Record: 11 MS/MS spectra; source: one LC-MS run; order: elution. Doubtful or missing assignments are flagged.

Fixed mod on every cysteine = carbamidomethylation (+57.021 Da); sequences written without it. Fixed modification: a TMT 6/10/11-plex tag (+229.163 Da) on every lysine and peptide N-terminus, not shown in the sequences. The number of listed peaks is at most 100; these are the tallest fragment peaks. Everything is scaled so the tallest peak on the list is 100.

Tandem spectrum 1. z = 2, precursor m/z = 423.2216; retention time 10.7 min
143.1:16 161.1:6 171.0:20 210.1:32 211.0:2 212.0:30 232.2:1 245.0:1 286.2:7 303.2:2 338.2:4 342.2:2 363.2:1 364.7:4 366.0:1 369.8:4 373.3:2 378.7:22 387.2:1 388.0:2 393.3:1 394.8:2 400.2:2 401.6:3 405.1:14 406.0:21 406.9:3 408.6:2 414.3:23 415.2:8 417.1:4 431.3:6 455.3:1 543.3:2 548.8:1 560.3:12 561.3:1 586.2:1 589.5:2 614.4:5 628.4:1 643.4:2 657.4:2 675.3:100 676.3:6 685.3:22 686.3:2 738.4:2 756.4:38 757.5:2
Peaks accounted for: none made
Proposed sequence: no peptide assigned

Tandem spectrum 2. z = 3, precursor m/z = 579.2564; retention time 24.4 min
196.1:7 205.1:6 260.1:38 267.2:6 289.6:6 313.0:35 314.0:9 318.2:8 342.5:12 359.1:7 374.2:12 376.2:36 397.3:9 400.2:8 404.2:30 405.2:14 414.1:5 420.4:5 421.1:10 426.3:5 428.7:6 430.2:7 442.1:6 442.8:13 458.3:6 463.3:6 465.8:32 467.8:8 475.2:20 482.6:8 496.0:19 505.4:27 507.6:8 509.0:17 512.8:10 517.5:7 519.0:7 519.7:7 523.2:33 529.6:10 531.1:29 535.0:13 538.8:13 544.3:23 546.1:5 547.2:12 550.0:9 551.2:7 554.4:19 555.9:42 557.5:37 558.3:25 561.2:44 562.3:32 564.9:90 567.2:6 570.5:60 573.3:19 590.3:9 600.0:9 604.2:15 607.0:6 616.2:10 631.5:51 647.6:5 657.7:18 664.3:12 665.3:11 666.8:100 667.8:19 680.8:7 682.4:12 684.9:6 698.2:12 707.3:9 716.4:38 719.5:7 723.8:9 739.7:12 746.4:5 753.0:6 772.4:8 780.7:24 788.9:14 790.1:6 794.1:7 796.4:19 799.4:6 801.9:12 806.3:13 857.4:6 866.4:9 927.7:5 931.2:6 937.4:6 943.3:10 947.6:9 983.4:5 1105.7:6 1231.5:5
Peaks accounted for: none made
Proposed sequence: no reliable match

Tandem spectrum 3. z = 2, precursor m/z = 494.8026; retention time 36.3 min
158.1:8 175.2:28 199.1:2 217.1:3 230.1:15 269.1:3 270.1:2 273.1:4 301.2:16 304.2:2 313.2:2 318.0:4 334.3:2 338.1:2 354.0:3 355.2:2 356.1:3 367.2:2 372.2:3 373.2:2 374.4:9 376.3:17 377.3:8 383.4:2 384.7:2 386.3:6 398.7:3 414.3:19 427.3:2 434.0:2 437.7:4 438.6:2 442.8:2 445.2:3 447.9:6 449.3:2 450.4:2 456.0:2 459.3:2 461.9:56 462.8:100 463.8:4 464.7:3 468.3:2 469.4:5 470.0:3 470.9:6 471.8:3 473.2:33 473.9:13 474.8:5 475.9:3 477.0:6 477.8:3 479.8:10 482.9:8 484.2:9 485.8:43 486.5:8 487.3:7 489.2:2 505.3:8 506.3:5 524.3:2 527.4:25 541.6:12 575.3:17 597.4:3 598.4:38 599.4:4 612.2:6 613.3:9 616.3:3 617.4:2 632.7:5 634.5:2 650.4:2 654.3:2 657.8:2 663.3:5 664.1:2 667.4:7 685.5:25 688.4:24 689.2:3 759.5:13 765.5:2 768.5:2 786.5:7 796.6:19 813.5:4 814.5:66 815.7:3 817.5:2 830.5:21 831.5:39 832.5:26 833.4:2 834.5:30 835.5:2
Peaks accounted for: {"814.5": "b(6)", "485.8": "p-H2O²⁺", "598.4": "b(4)", "175.2": "y(1)", "527.4": "b(3)", "685.5": "b(5)", "688.4": "y(6)", "796.6": "b(6)-H2O", "414.3": "b(2)", "575.3": "y(5)", "301.2": "b(1)", "158.1": "y(1)-NH3", "667.4": "b(5)-H2O", "786.5": "a(6)", "386.3": "a(2)", "599.4": "b(4) M+1", "445.2": "y(4)-NH3", "815.7": "b(6) M+1", "304.2": "y(2)"}
Proposed sequence: AILASER
Confidence in the match: leaning

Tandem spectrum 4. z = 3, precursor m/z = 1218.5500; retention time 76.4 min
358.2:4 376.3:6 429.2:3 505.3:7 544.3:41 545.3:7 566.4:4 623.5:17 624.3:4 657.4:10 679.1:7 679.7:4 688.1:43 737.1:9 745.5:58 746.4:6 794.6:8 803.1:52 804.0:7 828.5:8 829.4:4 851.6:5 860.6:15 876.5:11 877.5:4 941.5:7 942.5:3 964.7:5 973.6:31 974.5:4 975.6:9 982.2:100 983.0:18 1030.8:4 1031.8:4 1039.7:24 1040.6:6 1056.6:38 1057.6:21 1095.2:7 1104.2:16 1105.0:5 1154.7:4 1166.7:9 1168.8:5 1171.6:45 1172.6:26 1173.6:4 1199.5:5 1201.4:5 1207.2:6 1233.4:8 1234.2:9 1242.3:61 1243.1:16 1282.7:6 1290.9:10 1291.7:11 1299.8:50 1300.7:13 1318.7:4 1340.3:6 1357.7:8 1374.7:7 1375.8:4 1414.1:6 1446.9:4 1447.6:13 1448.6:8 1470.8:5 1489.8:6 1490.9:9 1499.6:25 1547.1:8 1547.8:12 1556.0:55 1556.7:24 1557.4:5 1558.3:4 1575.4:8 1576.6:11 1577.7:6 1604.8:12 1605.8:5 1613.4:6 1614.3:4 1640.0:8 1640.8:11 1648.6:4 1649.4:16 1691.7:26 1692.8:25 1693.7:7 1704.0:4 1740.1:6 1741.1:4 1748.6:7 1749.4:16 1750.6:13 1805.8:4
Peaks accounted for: {"982.2": "y(14)²⁺", "1242.3": "y(18)²⁺", "745.5": "y(10)²⁺", "1556.0": "y(24)²⁺", "803.1": "y(11)²⁺", "1299.8": "y(19)²⁺", "1171.6": "b(9)", "688.1": "y(9)²⁺", "544.3": "b(3)", "1056.6": "b(8)", "1172.6": "b(9) M+1", "1691.7": "b(13)", "1692.8": "b(13) M+1", "1499.6": "y(23)²⁺", "1039.7": "y(15)²⁺", "1057.6": "b(8) M+1", "623.5": "y(8)²⁺", "1104.2": "y(16)²⁺", "860.6": "y(12)²⁺", "1447.6": "b(11)", "1604.8": "y(11)", "876.5": "y(5)", "1576.6": "b(12)", "657.4": "b(4)", "975.6": "y(6)", "828.5": "b(6)", "1640.0": "b(26)²⁺ or y(26)-H2O²⁺", "1448.6": "b(11) M+1", "1575.4": "b(25)²⁺", "1374.7": "y(9)", "505.3": "y(2)", "941.5": "b(7)", "545.3": "b(3) M+1", "1340.3": "b(21)²⁺", "1613.4": "y(25)²⁺", "376.3": "y(1)", "1489.8": "y(10)", "1577.7": "b(12) M+1", "1470.8": "y(22)²⁺", "1168.8": "y(17)²⁺", "1605.8": "y(11) M+1", "1154.7": "b(9)-NH3", "1375.8": "y(9) M+1", "877.5": "y(5) M+1", "1805.8": "b(14)", "566.4": "y(7)²⁺", "829.4": "b(6) M+1", "1318.7": "b(10)", "1446.9": "b(23)²⁺", "942.5": "b(7) M+1", "429.2": "b(2)"}
Proposed sequence: QADIGNLDDFEEDNEDDDENRVNQEEK
Confidence in the match: confident
Modified residues: only the fixed ones; Intensity explained: 70%; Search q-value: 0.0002; Species: Homo sapiens; Order not fixed by the main ion series: Q1-A2, Q24-E25

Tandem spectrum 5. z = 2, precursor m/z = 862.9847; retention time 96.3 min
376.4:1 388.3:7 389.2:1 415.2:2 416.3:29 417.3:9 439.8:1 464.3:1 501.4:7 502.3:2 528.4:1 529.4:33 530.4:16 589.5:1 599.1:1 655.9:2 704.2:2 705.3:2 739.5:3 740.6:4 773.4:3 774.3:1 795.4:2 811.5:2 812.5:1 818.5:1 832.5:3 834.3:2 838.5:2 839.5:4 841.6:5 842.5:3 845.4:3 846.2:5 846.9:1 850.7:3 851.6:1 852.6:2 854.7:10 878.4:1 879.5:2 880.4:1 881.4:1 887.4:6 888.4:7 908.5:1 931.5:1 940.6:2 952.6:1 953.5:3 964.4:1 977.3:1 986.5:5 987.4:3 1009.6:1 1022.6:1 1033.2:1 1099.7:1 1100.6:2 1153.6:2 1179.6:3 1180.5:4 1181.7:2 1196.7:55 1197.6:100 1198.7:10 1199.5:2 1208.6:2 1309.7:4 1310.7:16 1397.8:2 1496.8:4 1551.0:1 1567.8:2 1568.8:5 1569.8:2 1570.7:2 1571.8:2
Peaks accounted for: {"1196.7": "y(12)", "529.4": "b(2)", "416.3": "b(1)", "417.3": "b(1) M+1", "501.4": "a(2)", "388.3": "a(1)", "887.4": "y(9)", "986.5": "y(10)", "1309.7": "y(13)", "987.4": "y(10) M+1", "1179.6": "y(12)-NH3", "773.4": "y(8)", "739.5": "b(4)", "838.5": "b(5)", "774.3": "y(8) M+1"}
Proposed sequence: WIPLVNGGTTQGPR
Confidence in the match: confident
Modified residues: only the fixed ones; Intensity explained: 39%; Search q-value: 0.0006; Species: Homo sapiens; Order not fixed by the main ion series: P3-L4, G7-R14

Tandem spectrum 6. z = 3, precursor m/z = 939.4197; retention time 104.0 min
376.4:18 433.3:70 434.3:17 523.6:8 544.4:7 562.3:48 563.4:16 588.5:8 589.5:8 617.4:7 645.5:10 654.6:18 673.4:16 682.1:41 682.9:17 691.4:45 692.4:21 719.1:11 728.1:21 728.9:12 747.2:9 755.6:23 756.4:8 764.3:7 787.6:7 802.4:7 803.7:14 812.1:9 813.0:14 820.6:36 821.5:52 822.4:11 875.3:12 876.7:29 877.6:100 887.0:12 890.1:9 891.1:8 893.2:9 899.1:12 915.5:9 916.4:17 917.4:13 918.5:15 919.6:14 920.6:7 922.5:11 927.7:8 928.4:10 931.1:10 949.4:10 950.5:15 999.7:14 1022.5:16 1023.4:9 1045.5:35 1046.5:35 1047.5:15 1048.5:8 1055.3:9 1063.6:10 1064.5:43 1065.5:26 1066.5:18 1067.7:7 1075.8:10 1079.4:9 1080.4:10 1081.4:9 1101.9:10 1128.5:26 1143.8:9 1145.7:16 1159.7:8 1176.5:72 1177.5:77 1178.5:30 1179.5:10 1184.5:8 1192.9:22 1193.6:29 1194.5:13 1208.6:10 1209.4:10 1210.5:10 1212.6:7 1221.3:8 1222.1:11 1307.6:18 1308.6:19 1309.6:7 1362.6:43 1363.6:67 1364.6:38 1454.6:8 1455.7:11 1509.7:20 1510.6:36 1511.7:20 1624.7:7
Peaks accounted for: {"1176.5": "b(8)", "433.3": "y(2)", "562.3": "y(3)", "691.4": "y(4)", "1064.5": "y(7)", "1362.6": "b(9)", "682.1": "b(9)²⁺", "820.6": "y(5)", "1045.5": "b(7)", "1193.6": "y(8)", "1065.5": "y(7) M+1", "755.6": "b(10)²⁺", "728.1": "y(10)²⁺", "692.4": "y(4) M+1", "1509.7": "b(10)", "376.4": "y(1)", "1307.6": "y(9)", "654.6": "y(9)²⁺", "434.3": "y(2) M+1", "916.4": "b(6)", "563.4": "y(3) M+1", "1194.5": "y(8) M+1", "917.4": "b(6) M+1", "949.4": "y(6)", "1063.6": "b(15)²⁺", "1221.3": "b(18)²⁺", "1454.6": "y(10)", "544.4": "y(3)-H2O", "802.4": "y(5)-H2O", "787.6": "b(5)"}
Proposed sequence: ALEEDEEMWFNEDEEEEGK
Confidence in the match: confident
Modified residues: only the fixed ones; Intensity explained: 40%; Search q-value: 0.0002; Species: Homo sapiens; Order not fixed by the main ion series: A1-D5

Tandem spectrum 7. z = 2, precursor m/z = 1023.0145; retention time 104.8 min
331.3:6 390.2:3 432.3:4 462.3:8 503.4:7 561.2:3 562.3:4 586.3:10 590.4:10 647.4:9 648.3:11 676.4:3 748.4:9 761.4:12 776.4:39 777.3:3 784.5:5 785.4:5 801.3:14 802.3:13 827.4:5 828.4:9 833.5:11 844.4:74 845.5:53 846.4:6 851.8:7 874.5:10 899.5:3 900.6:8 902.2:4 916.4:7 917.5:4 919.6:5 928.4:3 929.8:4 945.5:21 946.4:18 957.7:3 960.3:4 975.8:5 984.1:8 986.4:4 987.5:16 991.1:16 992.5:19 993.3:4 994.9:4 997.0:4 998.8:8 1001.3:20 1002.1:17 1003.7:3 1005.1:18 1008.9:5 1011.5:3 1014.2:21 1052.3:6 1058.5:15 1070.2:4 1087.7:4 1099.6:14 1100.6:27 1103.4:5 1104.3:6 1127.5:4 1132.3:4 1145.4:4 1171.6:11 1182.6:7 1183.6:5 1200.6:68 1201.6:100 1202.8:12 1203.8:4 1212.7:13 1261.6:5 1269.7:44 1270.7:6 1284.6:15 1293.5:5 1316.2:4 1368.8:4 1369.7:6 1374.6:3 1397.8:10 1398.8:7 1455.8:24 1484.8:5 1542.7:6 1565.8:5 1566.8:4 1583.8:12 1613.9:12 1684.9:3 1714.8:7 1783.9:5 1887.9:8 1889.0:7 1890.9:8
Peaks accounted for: none made
Proposed sequence: no peptide assigned

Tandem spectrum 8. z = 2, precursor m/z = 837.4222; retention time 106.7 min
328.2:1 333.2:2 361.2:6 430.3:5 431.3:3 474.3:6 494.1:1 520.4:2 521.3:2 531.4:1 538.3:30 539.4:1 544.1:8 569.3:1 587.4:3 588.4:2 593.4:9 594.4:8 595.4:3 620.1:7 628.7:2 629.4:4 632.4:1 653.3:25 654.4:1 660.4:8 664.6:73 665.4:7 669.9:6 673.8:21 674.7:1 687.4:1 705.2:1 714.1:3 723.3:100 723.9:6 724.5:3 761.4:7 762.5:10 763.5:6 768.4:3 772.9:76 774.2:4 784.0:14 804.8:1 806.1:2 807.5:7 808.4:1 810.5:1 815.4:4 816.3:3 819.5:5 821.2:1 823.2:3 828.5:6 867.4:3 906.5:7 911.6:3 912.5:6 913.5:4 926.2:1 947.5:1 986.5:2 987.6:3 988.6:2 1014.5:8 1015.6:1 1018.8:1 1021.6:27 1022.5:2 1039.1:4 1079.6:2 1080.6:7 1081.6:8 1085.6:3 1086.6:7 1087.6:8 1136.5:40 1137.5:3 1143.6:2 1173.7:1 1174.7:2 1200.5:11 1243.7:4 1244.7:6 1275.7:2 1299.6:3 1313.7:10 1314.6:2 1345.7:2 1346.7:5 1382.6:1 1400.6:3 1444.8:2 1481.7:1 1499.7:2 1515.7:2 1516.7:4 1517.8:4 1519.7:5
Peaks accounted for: none made
Proposed sequence: unidentified

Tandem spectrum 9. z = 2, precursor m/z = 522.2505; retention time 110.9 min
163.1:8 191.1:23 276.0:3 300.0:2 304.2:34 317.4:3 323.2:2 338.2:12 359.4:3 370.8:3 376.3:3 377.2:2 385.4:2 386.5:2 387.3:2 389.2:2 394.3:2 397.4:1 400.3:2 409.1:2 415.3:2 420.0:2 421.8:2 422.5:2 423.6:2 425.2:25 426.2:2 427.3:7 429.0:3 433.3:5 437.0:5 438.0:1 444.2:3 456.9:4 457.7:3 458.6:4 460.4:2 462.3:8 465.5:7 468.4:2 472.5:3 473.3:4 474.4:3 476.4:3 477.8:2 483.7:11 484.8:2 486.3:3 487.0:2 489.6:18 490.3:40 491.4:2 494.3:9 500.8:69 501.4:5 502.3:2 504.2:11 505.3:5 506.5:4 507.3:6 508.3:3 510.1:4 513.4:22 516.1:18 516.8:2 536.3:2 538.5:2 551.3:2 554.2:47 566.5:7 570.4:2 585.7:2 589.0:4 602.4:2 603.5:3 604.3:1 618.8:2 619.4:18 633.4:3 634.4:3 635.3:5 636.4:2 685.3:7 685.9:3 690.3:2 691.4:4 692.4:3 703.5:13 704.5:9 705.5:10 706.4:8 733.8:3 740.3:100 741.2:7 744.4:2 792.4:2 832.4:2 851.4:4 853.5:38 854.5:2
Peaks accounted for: none made
Proposed sequence: not identified

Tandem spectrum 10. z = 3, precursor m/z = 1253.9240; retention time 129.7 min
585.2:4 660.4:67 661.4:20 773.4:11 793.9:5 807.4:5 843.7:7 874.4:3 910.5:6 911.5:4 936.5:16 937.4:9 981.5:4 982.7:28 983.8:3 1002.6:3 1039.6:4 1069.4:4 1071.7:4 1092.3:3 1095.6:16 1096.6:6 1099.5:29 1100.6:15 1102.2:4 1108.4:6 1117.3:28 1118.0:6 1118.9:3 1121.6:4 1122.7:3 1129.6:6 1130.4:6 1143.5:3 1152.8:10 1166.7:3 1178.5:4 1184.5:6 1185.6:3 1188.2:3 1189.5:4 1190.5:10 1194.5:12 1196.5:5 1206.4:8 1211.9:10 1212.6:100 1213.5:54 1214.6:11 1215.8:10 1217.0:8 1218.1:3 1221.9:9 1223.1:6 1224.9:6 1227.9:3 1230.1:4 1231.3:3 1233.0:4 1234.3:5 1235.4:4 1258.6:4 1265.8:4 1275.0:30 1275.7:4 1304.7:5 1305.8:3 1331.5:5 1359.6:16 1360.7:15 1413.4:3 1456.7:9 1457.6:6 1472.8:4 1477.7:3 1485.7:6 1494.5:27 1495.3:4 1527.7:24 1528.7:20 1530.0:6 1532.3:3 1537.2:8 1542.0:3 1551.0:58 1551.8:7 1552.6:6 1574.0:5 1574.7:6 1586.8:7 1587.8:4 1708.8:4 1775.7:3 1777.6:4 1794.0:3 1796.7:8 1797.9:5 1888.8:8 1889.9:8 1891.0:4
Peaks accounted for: {"1212.6": "b(9)", "660.4": "y(6)", "1551.0": "b(27)²⁺", "1213.5": "b(9) M+1", "1275.0": "y(24)²⁺", "1099.5": "b(8)", "982.7": "y(18)²⁺", "1117.3": "y(21)²⁺", "1494.5": "b(26)²⁺", "1527.7": "b(12)", "1528.7": "b(12) M+1", "661.4": "y(6) M+1", "936.5": "b(7)", "1095.6": "y(11)", "1359.6": "y(13)", "1100.6": "b(8) M+1", "1360.7": "y(13) M+1", "773.4": "y(7)", "1152.8": "y(22)²⁺", "937.4": "b(7) M+1", "1456.7": "b(11)", "1796.7": "b(15)", "1586.8": "y(15)", "910.5": "y(8)", "1457.6": "b(11) M+1", "1096.6": "y(11) M+1", "793.9": "y(15)²⁺", "1797.9": "b(15) M+1", "807.4": "b(6)", "1587.8": "y(15) M+1", "981.5": "y(9)", "1472.8": "y(14)", "911.5": "y(8) M+1", "1258.6": "y(12)"}
Proposed sequence: DGSCSAEYIPFAPGDYDVNITYGGAHIPGSPFR
Confidence in the match: confident
Modified residues: only the fixed ones; Intensity explained: 67%; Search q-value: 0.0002; Species: Homo sapiens; Order not fixed by the main ion series: D1-A6, P10-F11, P13-D15, Y16-V18, P28-R33

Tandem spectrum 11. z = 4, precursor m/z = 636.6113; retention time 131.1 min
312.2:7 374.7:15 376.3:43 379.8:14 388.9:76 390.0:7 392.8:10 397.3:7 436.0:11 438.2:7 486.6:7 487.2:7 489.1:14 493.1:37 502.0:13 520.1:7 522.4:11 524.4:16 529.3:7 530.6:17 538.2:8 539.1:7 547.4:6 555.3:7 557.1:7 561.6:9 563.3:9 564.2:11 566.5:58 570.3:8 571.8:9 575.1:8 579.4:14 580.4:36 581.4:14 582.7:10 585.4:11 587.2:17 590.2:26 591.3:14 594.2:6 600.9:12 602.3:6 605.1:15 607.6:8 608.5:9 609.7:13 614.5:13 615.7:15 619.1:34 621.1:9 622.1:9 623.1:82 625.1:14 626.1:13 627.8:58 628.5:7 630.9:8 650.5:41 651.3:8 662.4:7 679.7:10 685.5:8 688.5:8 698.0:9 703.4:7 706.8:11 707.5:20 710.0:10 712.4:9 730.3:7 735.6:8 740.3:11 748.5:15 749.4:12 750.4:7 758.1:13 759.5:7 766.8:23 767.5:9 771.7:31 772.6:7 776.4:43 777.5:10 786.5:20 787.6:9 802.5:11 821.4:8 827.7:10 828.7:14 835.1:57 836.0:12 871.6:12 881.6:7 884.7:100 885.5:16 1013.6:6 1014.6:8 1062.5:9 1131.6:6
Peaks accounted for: {"884.7": "b(15)²⁺", "623.1": "b(10)²⁺", "388.9": "y(5)²⁺", "566.5": "b(9)²⁺", "835.1": "b(14)²⁺", "376.3": "y(1)", "776.4": "y(5)", "650.5": "y(10)²⁺", "771.7": "y(12)²⁺", "871.6": "y(14)²⁺", "802.5": "b(6)", "564.2": "y(3)", "777.5": "y(5) M+1", "759.5": "y(5)-NH3", "703.4": "b(5)", "487.2": "b(3)", "438.2": "y(6)²⁺", "1131.6": "b(9)", "547.4": "y(3)-NH3"}
Proposed sequence: VASESVSLELPVDIVPDSTK
Confidence in the match: confident
Modified residues: only the fixed ones; Intensity explained: 38%; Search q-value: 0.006; Species: Homo sapiens; Order not fixed by the main ion series: V1-S3, E4-S5, S7-L8, P11-I14, P16-D17, S18-T19

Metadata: The sample was prepared from Homo sapiens. Conditions of this sample: fraction: 2. Protein cleavage by trypsin. Note that the data were acquired on Orbitrap Fusion Lumos with CID fragmentation. The fragment scans are low resolution (about ±0.5 m/z).